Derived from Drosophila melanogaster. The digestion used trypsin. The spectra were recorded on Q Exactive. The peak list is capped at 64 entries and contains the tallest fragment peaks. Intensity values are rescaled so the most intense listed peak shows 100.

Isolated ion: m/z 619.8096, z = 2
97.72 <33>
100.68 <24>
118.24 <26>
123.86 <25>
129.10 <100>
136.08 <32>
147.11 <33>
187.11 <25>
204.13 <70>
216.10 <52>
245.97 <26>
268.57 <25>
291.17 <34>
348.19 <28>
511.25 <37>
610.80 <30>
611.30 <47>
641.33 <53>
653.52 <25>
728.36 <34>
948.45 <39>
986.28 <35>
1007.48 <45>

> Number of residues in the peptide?
Length: 11 residues.

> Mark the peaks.
ion	m/z
y1-H2O	129.10
immonium Y	136.08
y1	147.11
y2-NH3	187.11
y2	204.13
y3	291.17
y4	348.19
y5	511.25
prec-H2O(2+)	610.80
prec-NH3(2+)	611.30
b5	641.33
b6	728.36
b8	948.45

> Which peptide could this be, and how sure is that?
RQQEVSYGSGK (confident)